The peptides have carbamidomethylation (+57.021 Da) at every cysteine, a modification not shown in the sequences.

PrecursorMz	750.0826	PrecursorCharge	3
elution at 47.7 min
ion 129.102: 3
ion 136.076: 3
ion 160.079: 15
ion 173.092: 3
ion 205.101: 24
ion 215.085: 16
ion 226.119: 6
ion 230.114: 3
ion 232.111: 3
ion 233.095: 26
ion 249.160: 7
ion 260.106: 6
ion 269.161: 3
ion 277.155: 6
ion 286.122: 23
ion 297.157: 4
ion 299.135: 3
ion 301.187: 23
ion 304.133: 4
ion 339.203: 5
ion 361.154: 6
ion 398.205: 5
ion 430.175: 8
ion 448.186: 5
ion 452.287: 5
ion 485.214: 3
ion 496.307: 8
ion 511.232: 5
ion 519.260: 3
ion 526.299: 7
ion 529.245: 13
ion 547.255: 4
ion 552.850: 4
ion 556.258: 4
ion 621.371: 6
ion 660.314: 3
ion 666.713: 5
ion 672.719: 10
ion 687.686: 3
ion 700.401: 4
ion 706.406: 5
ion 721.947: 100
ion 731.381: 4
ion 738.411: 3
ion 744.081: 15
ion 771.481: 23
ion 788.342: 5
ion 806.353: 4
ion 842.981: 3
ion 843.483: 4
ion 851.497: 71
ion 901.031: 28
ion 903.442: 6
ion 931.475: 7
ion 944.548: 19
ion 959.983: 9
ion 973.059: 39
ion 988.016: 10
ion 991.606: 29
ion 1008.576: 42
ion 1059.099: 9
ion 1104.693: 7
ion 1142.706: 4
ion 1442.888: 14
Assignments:
ion	m/z
y1-H2O	129.102
internal TA	173.092
a2	205.101
b2-H2O	215.085
internal PQ	226.119
internal TAG	230.114
internal VC-CO	232.111
b2	233.095
internal VC	260.106
b3-H2O	286.122
y3	301.187
b3	304.133
internal PQI	339.203
b4	361.154
b5-H2O	430.175
b5	448.186
internal PQII	452.287
y9++	496.307
a6	519.260
y5	526.299
b6-H2O	529.245
b6	547.255
y10++	552.850
y19+++	672.719
y20+++	706.406
y13++	721.947
precursor-H2O+++	744.081
y14++	771.481
b8-H2O	788.342
b8	806.353
y15-NH3++	842.981
y15-NH3++ isotope	843.483
y15++	851.497
y16++	901.031
y17++	944.548
y18++	973.059
y9	991.606
y19++	1008.576
y20++	1059.099
y10	1104.693
y13	1442.888
Best candidate: MTAGSVCVPQIIPLRVPQPGK
Match probability: 99%
Elemental formula: C99H170N28O27S2 | Calculated monoisotopic mass: 2247.2232 Da | Precursor error: +1.2 ppm | Measured neutral mass: 2247.226 Da

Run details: Recorded for this sample: run type: standard. MS/MS fragmentation: HCD. The sample consists of synthetic peptides.